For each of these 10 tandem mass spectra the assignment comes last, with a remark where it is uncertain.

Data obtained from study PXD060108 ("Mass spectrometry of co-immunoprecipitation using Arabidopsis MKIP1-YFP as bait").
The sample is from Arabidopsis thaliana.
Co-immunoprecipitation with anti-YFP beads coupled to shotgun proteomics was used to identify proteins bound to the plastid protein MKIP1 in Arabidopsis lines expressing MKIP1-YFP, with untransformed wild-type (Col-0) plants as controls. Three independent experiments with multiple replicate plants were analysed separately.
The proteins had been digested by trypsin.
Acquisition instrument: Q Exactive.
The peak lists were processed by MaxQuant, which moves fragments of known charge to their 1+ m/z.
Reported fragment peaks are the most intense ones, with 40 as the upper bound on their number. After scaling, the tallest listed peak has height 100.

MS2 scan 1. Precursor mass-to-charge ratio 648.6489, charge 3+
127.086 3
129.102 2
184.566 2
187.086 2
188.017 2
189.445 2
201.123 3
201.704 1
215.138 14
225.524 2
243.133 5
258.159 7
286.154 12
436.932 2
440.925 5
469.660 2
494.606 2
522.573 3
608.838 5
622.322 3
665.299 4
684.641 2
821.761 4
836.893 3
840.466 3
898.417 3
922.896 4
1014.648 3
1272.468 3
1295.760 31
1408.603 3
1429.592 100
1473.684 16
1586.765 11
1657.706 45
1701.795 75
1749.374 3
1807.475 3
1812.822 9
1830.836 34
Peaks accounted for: -
Sequence: no peptide assigned

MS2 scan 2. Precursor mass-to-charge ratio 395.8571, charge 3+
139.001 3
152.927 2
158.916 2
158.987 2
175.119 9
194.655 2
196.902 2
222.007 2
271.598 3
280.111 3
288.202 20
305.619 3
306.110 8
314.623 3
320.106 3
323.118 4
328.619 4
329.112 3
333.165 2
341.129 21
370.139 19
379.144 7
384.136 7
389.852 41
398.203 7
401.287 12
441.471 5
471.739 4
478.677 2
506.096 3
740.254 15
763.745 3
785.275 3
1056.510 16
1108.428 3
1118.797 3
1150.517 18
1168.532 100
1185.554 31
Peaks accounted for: 175.119 y1, 288.202 y2, 389.852 prec-H2O(3+), 398.203 y6(2+), 401.287 y3, 471.739 y7(2+), 785.275 b6, 1056.510 y8, 1185.554 prec
Sequence: ENFINELIR and a calcium ion in place of two protons (+37.947 Da), position not fixed by the fragments
Confidence: fairly confident, 90%
Also possible: nothing close

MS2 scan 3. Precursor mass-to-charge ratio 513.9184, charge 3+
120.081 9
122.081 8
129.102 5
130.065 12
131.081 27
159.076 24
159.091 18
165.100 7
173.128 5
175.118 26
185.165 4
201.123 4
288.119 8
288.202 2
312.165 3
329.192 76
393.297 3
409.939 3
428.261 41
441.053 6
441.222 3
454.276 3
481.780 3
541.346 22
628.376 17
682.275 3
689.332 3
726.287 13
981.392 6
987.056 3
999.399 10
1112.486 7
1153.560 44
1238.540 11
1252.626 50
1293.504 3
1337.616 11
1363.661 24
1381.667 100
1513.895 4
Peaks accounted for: 131.081 a2, 159.076 b2, 159.091 Imm-W, 165.100 y3(2+), 173.128 int. SI-CO, 175.118 y1, 201.123 int. SI, 288.119 b3, 312.165 y3-NH3, 329.192 y3, 428.261 y4, 541.346 y5, 628.376 y6, 726.287 b7, 981.392 b9-H2O, 999.399 b9, 1112.486 b10, 1153.560 y10, 1252.626 y11, 1363.661 y12-H2O, 1381.667 y12
Sequence: SAEVSTEWSIVPGR plus a sodium ion in place of a proton (+21.982 Da), site not determined
Confidence: fairly confident, 90%
Also possible: nothing close

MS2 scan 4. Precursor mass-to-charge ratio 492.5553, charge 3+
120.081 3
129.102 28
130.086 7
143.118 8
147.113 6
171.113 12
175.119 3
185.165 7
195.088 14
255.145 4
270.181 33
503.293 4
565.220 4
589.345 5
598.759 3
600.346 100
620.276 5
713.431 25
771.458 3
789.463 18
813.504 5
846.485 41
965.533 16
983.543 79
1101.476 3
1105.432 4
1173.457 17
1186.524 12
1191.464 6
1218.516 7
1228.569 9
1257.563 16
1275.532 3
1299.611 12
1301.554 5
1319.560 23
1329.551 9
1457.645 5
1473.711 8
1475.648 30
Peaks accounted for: 129.102 a2, 130.086 y1-NH3, 147.113 y1, 1105.432 y10, 1218.516 y11, 1301.554 y12-H2O, 1319.560 y12, 1329.551 b13, 1475.648 prec
Sequence: GVTLMPNVGYGSDK + a calcium ion in place of two protons (+37.947 Da) (site open)
Confidence: tentative, 40%
Also possible: nothing close

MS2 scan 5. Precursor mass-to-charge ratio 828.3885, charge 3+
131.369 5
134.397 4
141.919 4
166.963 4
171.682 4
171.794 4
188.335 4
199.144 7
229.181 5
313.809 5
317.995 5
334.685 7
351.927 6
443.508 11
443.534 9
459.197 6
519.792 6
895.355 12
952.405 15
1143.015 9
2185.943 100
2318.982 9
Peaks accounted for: 199.144 b2, 895.355 y17(2+), 1143.015 y22(2+), 2185.943 y21
Sequence: VVVPSVITATGDQSNESNESNEGK and a sodium ion in place of a proton (+21.982 Da), position not fixed by the fragments
Confidence: tentative, 40%
Also possible: nothing close

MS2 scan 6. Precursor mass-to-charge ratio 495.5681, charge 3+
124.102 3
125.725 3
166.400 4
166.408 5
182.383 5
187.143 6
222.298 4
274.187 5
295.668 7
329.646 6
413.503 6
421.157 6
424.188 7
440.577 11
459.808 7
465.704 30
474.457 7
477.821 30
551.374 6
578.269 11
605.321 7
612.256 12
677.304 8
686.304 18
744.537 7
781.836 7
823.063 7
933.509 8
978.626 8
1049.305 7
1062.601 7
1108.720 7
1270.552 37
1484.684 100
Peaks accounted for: 187.143 a2, 274.187 y2, 424.188 y11(3+), 578.269 y10(2+), 677.304 y12-H2O(2+), 686.304 y12(2+), 1270.552 y11, 1484.684 prec
Sequence: ITDLESQVSEAVR and a calcium ion in place of two protons (+37.947 Da), position not fixed by the fragments
Confidence: tentative, 40%
Also possible: nothing close

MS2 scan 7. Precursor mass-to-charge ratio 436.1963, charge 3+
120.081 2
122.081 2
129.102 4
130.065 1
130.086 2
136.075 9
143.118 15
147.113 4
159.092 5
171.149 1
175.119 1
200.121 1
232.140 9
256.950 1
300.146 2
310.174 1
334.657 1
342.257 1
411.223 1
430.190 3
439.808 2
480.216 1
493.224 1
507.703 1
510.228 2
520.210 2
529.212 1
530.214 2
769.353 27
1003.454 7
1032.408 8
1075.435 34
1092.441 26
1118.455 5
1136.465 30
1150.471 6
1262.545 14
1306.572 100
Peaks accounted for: -
Sequence: no confident match

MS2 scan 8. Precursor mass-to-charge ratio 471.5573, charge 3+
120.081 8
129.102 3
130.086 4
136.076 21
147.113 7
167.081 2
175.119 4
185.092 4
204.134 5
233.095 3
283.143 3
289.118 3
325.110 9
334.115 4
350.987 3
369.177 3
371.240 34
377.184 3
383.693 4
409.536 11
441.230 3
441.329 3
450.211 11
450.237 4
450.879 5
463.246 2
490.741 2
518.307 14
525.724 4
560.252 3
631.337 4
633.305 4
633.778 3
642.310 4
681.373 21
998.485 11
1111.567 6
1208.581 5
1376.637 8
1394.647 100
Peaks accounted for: 129.102 y1-H2O, 130.086 y1-NH3, 147.113 y1, 204.134 y2, 409.536 y12(3+), 450.211 y9(2+), 490.741 y10-H2O(2+), 633.305 y13-H2O(2+), 642.310 y13(2+), 998.485 y10, 1111.567 y11, 1208.581 y12-H2O
Sequence: EGDLVDVAGTTIGK plus a calcium ion in place of two protons (+37.947 Da), site not determined
Confidence: tentative, 40%
Also possible: nothing close

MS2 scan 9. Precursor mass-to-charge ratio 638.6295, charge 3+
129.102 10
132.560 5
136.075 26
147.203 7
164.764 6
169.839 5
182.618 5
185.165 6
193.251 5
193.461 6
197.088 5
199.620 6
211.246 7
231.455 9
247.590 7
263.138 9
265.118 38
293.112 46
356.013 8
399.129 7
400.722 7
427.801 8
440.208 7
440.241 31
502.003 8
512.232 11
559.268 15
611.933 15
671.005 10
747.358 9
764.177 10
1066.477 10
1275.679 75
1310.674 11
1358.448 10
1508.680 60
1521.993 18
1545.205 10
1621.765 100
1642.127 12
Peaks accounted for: 129.102 y1-H2O, 136.075 Imm-Y, 265.118 a2, 293.112 b2, 559.268 y5, 747.358 b7, 1066.477 y10, 1508.680 y15, 1621.765 y16
Sequence: YEIVNGATEVEGAPEDAK and a sodium ion in place of a proton (+21.982 Da), position not fixed by the fragments
Confidence: doubtful, 35%
Also possible: nothing close

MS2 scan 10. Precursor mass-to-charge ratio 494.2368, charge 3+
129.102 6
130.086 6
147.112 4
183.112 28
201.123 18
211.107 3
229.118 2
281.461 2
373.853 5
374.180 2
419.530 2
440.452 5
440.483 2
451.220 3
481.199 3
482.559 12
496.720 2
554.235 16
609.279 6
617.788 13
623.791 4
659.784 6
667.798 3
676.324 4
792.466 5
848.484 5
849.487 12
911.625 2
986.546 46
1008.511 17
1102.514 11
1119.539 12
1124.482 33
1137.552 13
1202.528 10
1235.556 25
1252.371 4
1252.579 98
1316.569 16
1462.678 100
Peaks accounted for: 129.102 y1-H2O, 130.086 y1-NH3, 147.112 y1, 201.123 a2, 211.107 b2-H2O, 229.118 b2, 451.220 y11(3+), 617.788 y10-H2O(2+), 676.324 y11(2+), 1119.539 y9-H2O, 1137.552 y9, 1202.528 b10-H2O, 1235.556 y10-NH3, 1252.579 y10, 1316.569 b11-H2O
Sequence: EVDEQILNIQNK + a calcium ion in place of two protons (+37.947 Da) (site open)
Confidence: doubtful, 25%
Also possible: EVERM(+15.99)SEEAEKK [doubtful, 15%]
Another sequence also explains some of the peaks.